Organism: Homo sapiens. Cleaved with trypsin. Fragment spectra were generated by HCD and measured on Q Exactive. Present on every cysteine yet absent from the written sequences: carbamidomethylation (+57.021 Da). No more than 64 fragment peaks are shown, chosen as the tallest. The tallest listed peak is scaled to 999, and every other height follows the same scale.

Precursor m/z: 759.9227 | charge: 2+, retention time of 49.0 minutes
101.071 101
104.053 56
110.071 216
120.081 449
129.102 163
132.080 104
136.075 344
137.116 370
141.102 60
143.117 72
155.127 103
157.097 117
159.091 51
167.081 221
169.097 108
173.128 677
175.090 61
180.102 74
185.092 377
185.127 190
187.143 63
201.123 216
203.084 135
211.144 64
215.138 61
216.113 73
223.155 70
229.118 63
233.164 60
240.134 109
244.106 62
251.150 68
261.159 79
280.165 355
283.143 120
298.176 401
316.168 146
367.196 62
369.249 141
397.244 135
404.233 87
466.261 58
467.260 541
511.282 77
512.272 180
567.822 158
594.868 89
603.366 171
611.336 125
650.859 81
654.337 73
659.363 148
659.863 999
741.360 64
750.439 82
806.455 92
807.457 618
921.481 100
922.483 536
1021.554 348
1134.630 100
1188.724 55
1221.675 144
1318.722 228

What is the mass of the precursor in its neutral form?
Taking the proton mass 1.00728 off the m/z and then multiplying by 2 gives 1517.831 Da.

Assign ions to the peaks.
immonium Q at 101.071, immonium F at 120.081, PS-CO internal at 157.097, PS-H2O internal at 167.081, a2 at 173.128, PS internal at 185.092, y1 at 185.127, b2 at 201.123, IP internal at 211.144, b3-H2O at 280.165, b3 at 298.176, b4-H2O at 367.196, PSLV internal at 397.244, y7²⁺ at 404.233, y4 at 467.260, y9²⁺ at 511.282, PSLVD internal at 512.272, y10²⁺ at 567.822, y5 at 603.366, y11²⁺ at 611.336, y12-H2O²⁺ at 650.859, y12²⁺ at 659.863, y6 at 750.439, y7 at 807.457, y8 at 922.483, y9 at 1021.554, y10 at 1134.630, y11 at 1221.675, y12 at 1318.722

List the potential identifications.
SIPSLVDGFK(+8.01)PGQR(+10.01) (confidence 99%)

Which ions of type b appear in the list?
b2 and b3.